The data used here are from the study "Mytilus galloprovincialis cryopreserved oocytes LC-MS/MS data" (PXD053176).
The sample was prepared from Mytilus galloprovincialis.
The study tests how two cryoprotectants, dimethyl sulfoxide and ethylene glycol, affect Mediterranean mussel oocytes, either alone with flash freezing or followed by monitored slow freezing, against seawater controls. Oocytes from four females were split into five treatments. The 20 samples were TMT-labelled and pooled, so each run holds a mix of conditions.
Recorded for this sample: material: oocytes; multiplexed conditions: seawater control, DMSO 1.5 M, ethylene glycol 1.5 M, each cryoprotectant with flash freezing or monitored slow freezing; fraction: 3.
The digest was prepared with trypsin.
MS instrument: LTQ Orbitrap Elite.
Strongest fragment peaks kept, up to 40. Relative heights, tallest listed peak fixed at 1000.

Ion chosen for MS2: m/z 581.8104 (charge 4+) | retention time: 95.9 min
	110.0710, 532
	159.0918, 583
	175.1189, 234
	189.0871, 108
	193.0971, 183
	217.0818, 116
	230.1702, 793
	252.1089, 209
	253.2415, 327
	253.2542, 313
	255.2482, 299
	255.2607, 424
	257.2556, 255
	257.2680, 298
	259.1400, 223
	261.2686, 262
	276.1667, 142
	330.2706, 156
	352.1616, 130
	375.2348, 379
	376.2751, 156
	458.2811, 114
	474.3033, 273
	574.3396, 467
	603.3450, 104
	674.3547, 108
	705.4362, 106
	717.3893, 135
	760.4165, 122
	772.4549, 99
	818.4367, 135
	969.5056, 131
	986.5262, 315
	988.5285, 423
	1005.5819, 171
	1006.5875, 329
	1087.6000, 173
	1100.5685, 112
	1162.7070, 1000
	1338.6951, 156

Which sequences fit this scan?
TDK[TMT6plex]WIDVHNPATNEVVTR
Posterior probability: 99%
Other contenders: none close

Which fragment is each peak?
m/z 175.12: y1
m/z 276.17: y2
m/z 375.23: y3
m/z 474.30: y4
m/z 603.35: y5
m/z 717.39: y6
m/z 818.44: y7
m/z 986.53: y9
m/z 1100.57: y10
m/z 217.08: b2
m/z 574.34: b3
m/z 760.42: b4
m/z 988.53: b6
m/z 1087.60: b7
m/z 1338.70: b9
m/z 259.14: y2-NH3
m/z 969.51: y9-NH3
m/z 189.09: a2
m/z 252.11: internal-HN
m/z 352.16: internal-DVH
m/z 772.45: internal-DK[TMT6plex]WI
m/z 110.07: imm(H)
m/z 159.09: imm(W)
m/z 230.17: cleaved tag

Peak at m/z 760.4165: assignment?
It is b4 at m/z 760.4165: the first 4 residues (TDKW), charge 1+.